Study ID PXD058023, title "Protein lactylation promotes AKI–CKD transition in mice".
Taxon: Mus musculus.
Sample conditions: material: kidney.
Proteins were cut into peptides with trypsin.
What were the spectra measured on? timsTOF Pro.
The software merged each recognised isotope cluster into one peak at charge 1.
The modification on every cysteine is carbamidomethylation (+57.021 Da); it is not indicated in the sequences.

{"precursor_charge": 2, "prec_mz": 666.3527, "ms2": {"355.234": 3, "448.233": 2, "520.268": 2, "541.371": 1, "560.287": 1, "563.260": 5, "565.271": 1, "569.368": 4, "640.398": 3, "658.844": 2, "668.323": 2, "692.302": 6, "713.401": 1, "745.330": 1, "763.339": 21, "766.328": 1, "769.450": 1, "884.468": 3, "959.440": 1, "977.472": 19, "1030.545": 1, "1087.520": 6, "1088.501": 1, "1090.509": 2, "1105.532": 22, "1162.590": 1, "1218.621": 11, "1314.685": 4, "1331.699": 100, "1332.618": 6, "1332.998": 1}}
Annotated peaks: 355.234: b3, 448.233: y3, 541.371: a4, 563.260: y4, 569.368: b4, 640.398: b5, 692.302: y5, 745.330: y6-H2O, 763.339: y6, 769.450: b6, 884.468: b7, 977.472: y7, 1087.520: y8-H2O, 1088.501: y8-NH3, 1105.532: y8, 1218.621: y9, 1331.699: prec
First choice: ILQK(hib)AEDLCR (0.90)
PTMs: hydroxyisobutyrylation on K4
Theoretical neutral mass: 1330.6915 Da
Matched intensity: 89%
Backbone bonds with an ion: 7 of 9
Protein: Signal recognition particle subunit SRP72 (Srp72, F8VQC1)
Residues: 198-207
Protein's organism: Mus musculus
Measured neutral mass: 1330.691 Da
Order not shown by the fragments: L8-R10